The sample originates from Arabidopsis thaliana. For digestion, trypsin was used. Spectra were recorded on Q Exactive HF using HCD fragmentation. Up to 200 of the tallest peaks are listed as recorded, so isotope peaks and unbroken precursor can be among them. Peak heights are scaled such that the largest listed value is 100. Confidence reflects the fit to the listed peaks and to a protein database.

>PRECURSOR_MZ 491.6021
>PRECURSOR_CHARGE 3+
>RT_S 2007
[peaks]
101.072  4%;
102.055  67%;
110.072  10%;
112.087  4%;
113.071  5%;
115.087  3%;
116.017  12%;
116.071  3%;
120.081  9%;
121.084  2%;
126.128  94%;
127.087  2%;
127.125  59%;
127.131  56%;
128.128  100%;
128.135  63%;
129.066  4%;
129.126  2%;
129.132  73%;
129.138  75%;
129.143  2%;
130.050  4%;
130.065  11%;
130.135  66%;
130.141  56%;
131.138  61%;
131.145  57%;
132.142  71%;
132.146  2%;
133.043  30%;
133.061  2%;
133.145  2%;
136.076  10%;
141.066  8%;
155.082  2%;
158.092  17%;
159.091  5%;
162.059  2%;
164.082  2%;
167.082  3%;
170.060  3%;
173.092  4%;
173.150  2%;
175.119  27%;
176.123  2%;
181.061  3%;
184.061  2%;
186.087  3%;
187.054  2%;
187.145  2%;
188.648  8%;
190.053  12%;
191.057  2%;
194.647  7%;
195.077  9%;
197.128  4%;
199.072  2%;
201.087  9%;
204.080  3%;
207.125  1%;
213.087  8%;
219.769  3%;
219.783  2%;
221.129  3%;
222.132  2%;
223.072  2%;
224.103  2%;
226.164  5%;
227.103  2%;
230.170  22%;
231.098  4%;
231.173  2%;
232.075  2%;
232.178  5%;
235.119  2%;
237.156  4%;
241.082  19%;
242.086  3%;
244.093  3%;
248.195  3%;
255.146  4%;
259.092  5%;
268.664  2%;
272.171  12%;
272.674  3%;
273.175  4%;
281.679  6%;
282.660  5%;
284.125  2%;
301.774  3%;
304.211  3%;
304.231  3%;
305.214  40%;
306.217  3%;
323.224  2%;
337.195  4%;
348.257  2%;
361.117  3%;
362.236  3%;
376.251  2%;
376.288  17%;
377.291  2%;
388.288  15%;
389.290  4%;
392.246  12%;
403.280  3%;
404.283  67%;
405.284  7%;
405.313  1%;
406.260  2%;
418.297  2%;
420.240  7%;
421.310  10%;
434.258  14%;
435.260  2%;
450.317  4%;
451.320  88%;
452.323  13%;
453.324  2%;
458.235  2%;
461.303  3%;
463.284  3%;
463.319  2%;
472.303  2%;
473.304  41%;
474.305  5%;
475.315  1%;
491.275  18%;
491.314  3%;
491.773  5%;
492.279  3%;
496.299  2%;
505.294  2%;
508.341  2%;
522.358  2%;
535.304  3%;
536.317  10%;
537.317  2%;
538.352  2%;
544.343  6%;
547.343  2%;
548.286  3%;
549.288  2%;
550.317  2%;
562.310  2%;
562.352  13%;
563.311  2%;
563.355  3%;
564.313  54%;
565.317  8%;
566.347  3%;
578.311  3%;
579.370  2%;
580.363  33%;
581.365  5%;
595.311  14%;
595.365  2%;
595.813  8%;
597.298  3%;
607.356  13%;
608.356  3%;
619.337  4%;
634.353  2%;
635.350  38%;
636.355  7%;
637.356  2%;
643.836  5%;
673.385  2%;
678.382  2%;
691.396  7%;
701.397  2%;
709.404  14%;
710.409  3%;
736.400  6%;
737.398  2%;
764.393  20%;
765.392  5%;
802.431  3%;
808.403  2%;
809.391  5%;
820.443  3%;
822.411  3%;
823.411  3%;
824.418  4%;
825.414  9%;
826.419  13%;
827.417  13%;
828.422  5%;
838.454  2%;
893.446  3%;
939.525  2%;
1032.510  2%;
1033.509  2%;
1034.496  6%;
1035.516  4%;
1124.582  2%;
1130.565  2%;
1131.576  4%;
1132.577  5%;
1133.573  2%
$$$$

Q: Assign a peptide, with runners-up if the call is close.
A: (+304.21)-VC(+57.02)AEEEK(+304.21), 0.99

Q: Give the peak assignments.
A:
ion	m/z
y_1	451.320
y_1++	226.164
y_2	580.363
y_3	709.404
y_4	838.454
b_1	404.283
b_2	564.313
b_3	635.350
b_4	764.393
y_2-H2O	562.352
y_2-H2O++	281.679
y_3-H2O	691.396
y_4-H2O	820.443
a_1	376.288
a_2	536.317
a_3	607.356
a_4	736.400
internal C(+57.02)AE	361.117
imm E	102.055
imm C(cam)	133.043
cleaved tag	305.214
reporter	126.128
reporter	127.125
reporter	127.131
reporter	128.128
reporter	128.135
reporter	129.126
reporter	129.132
reporter	129.138
reporter	129.143
reporter	130.135
reporter	130.141
reporter	131.138
reporter	131.145
reporter	132.142
reporter	132.146
reporter	133.145
cleaved tag isotope	306.217
a_1 isotope	377.291
b_1 isotope	405.284
y_1 isotope	452.323
y_1 2nd isotope	453.324
a_2 isotope	537.317
y_2-H2O isotope	563.355
b_2 isotope	565.317
y_2 isotope	581.365
a_3 isotope	608.356
b_3 isotope	636.355
b_3 2nd isotope	637.356
y_3 isotope	710.409
a_4 isotope	737.398
b_4 isotope	765.392

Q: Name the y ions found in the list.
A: y1, y2, y3 and y4.

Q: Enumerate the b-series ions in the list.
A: b1, b2, b3 and b4.